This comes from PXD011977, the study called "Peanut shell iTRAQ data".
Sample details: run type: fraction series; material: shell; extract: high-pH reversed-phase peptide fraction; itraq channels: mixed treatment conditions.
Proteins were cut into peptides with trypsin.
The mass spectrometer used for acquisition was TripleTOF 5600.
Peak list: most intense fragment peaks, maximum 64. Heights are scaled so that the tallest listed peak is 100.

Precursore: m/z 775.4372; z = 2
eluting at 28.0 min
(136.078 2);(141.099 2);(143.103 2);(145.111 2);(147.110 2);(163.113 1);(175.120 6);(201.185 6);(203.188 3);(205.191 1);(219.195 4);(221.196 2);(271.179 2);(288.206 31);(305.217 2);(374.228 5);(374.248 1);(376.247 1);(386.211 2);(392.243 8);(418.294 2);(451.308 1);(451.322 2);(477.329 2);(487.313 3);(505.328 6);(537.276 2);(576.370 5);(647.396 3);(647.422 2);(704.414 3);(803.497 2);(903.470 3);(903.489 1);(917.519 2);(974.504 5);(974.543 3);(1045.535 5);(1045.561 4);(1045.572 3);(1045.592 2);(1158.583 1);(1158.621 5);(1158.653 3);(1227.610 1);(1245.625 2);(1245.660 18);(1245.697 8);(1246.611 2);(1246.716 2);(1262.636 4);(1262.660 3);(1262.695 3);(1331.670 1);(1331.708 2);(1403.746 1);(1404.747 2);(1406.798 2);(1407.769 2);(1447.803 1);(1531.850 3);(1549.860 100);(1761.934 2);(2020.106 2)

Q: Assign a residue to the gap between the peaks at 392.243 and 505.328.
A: The gap is 113.085, which matches leucine or isoleucine (L/I), residue mass 113.084.

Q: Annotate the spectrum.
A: y1 +R 175.120; y2 +L 288.206; y8 903.470; y9 +A 974.504; y10 +A 1045.535; y11 +I 1158.621; b1 +[+304.2054]-S 392.243; b2 +I 505.328; b3 +A 576.370; b4 +A 647.396; b5 +G 704.414; b6 +V 803.497; b7 +N 917.519; b10 +VMD 1262.660; y2-17 271.179; b2-18 487.313; b10-17 1245.660; a2 477.329; precursor 1549.860

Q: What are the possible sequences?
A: [+304.2054]-SIAAGVNVMDLR [confident, 99%]

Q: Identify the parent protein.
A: Chaperonin CPN60-like 2 (Ahy_B09g095227, A0A444XD96), residues 136 to 147 (not unique: other genes encoding it, 2).

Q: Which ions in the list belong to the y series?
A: y1, y2, y8, y9, y10 and y11.

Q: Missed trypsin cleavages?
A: Zero.